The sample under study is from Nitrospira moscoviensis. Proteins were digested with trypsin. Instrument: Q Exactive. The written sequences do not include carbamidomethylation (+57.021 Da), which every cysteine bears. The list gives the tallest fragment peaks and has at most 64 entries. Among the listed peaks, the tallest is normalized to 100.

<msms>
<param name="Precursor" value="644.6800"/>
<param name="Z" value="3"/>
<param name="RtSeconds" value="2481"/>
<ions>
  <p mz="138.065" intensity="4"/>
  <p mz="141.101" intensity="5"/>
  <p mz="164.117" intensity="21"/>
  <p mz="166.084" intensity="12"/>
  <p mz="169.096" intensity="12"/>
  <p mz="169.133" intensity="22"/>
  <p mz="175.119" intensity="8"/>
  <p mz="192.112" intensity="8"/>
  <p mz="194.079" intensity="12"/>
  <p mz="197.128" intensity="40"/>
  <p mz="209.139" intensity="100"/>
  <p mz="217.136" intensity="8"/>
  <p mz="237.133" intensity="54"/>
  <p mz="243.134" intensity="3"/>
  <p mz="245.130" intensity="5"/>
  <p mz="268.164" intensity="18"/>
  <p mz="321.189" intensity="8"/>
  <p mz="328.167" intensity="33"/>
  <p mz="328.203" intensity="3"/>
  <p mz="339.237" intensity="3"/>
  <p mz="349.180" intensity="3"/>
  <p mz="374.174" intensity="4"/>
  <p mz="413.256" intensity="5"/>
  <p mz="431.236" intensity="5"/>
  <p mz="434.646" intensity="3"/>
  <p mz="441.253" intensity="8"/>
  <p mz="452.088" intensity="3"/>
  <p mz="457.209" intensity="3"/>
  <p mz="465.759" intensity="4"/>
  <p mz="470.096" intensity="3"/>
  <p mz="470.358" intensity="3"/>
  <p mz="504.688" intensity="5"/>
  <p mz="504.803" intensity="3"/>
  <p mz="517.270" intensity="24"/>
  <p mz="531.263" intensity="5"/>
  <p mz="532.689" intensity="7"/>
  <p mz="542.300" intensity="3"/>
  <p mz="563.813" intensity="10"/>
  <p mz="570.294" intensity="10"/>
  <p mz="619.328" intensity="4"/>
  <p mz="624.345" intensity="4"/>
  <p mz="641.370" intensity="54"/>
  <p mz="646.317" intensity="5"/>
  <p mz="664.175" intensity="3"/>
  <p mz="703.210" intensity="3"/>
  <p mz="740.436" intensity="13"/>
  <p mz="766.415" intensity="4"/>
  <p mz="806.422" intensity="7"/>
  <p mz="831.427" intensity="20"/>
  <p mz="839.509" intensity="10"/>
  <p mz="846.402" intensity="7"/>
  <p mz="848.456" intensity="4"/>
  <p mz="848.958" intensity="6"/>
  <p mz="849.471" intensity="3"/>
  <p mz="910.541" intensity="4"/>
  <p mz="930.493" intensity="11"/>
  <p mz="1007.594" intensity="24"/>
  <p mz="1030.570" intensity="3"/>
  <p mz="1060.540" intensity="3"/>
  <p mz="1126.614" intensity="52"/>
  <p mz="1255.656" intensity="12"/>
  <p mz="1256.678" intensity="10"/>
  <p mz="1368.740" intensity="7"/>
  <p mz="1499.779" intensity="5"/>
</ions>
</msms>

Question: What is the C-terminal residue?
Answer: Arginine [R].

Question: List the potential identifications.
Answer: HVPVMIEPVVGKEPASSR [99%]

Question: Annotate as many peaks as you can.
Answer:
  175.119 y1 +R
  349.180 y3 +SS
  517.270 y5 +PA
  646.317 y6 +E
  831.427 y8 +GK
  930.493 y9 +V
  465.759 y9^2+
  1126.614 y11 +PV
  563.813 y11^2+
  1255.656 y12 +E
  1368.740 y13 +I
  1499.779 y14 +M
  848.456 y16^2+ +PV
  237.133 b2 +HV
  806.422 b7
  619.328 y12-H2O^2+
  542.300 b10-H2O^2+
  209.139 a2
  141.101 int. PA-CO
  169.096 int. PA
  169.133 int. VP-CO
  197.128 int. VP
  217.136 int. MI-CO
  243.134 int. IE
  245.130 int. MI
  328.167 int. PVM
  374.174 int. MIE
  441.253 int. PVMI
  570.294 int. PVMIE
  848.958 y16^2+ M+1

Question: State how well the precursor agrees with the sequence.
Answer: The mass error is -6.0 ppm, as the calculated m/z is 644.6839.

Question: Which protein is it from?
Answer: ABC-type transport system periplasmic binding protein (NITMOv2_1427, A0A0K2GAE3), residues 38 to 55.

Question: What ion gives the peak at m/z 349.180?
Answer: m/z 349.180 is labelled y3, which refers to the last 3 residues (SSR), charge 1+.

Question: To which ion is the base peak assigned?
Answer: Peak m/z 209.139 -> a2: the first 2 residues (HV), charge 1+, minus CO.